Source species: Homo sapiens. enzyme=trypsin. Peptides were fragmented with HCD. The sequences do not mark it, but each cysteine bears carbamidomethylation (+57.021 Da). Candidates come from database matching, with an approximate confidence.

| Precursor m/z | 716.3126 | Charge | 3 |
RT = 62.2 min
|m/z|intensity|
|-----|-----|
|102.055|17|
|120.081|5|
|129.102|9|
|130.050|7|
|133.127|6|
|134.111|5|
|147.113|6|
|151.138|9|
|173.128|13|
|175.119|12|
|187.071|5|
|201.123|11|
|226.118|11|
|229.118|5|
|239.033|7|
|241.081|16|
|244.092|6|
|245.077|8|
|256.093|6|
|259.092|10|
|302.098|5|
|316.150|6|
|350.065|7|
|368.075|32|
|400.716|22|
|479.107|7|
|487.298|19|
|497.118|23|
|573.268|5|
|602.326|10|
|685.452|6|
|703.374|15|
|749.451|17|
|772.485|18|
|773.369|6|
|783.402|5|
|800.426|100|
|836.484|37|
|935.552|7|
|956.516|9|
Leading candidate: [Carbamyl]-SIDGTADDEDEGVPTDQAIR
Chance of being right: 90%
Formula: C85H135N25O40
Protein: Sister chromatid cohesion protein PDS5 homolog B (PDS5B, Q9NTI5)
Peak assignments:
mz,ion
800.426,y(7)
400.716,y(7)(2+)
487.298,y(4)
102.055,E immonium
703.374,y(6)
175.119,y(1)
226.118,b(2)-18
602.326,y(5)
956.516,y(9)
783.402,y(7)-17
302.098,internal ADD